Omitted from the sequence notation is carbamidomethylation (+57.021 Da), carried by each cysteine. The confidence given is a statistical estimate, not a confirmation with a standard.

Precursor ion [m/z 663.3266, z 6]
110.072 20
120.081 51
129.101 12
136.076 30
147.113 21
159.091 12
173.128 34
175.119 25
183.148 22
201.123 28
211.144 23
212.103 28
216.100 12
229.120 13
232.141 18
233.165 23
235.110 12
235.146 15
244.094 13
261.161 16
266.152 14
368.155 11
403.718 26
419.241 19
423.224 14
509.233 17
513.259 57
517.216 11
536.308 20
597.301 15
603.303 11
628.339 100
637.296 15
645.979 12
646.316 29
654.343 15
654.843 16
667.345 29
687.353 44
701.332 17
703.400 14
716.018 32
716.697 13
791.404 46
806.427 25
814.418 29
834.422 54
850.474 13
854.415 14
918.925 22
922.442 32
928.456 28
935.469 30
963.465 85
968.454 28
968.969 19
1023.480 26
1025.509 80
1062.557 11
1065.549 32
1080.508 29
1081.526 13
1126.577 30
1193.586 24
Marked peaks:
m/z 175.119: y1 +R
m/z 232.141: y2 +G
m/z 159.091: y4³⁺ +KD
m/z 854.415: y15²⁺
m/z 918.925: y16²⁺ +E
m/z 968.454: y17²⁺ +V
m/z 645.979: y17³⁺
m/z 716.018: y19³⁺ +PL
m/z 229.120: b2 +LN[+0.9840]
m/z 1080.508: b10
m/z 1193.586: b11 +L
m/z 597.301: b11²⁺
m/z 201.123: a2
m/z 110.072: immonium H
m/z 646.316: y17³⁺ iso1
Best match: LN[+0.9840]GSEVGHWVLPPAQDQPLVEANHLLHESDTDKDGR
Chance of being right: 0.85
Alternatives: other, 0.15
Calculated mass: 3973.9195 Da
Precursor neutral mass: 3973.916 Da

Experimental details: Organism of origin: Bos taurus. Sample details: strain: Holstein; material: rumen epithelium. The digesting enzyme was trypsin. Instrument = Q Exactive HF; fragmentation = HCD.